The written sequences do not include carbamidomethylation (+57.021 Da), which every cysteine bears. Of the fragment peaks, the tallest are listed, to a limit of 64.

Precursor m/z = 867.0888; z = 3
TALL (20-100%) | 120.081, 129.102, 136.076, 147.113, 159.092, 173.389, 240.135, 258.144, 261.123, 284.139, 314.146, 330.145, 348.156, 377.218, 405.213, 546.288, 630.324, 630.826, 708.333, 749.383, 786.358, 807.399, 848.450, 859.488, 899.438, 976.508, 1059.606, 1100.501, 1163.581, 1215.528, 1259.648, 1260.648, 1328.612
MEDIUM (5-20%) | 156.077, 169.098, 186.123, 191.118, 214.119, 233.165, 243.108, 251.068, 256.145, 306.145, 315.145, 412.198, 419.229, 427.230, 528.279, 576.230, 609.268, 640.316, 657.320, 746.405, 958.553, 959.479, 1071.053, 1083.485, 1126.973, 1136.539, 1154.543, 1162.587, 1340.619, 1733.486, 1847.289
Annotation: 807.399 b8 | 159.092 imm W | 1260.648 y10 iso1 | 240.135 y2-H2O | 1259.648 y10 | 749.383 y6 | 708.333 b7 | 630.826 y10++ iso1 | 630.324 y10++ | 976.508 y8 | 129.102 y1-H2O | 136.076 imm Y | 258.144 y2 | 405.213 internal LQY | 848.450 y7 | 330.145 internal PYS-H2O | 348.156 internal PYS | 147.113 y1 | 959.479 y8-NH3 | 1154.543 b11 | 412.198 internal PWQ | 1162.587 y9 | 1136.539 b11-H2O | 1340.619 b12
Top candidate: VVHGEDAVPYSWPWQVSLQYE[-18.0106]K
Match confidence: very weak
Competing matches: none
Measured neutral mass: 2598.245 Da

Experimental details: Recorded for this sample: organism: human gut microbiota; material: fecal microbes (stool). Cleavage enzyme: trypsin. Which instrument and fragmentation? Orbitrap Fusion and HCD.